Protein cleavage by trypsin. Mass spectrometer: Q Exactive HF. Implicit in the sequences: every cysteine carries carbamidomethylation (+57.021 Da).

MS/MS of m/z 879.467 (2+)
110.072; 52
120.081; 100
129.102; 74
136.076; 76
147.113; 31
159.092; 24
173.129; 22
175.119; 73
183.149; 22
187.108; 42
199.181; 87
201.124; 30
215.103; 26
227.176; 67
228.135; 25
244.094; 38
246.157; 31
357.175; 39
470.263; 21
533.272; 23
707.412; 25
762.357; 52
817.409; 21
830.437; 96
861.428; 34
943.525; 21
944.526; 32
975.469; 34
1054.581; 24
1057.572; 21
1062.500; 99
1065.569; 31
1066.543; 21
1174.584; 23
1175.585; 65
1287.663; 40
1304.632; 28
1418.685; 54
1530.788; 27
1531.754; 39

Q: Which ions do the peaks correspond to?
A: 175.119 y_1+ +R, 246.157 y_2+ +A, 762.357 y_7+, 861.428 y_8+ +V, 975.469 y_9+ +N, 1062.500 y_10+ +S, 1175.585 y_11+ +L, 1304.632 y_12+ +E, 1531.754 y_14+ +IN, 227.176 b_2+ +LI, 199.181 a_2+, 357.175 int INE, 470.263 int IINE

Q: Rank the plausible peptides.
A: LIINELSNVMEANAAR
Conf.: 99%
Lower-ranked matches: none found

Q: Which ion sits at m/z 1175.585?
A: m/z 1175.585: y_11+, the last 11 residues (LSNVMEANAAR), charge 1+.

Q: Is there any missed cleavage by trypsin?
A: No missed cleavages.

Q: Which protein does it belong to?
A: Importin-9 (IPO9, Q96P70), residues 920 to 935.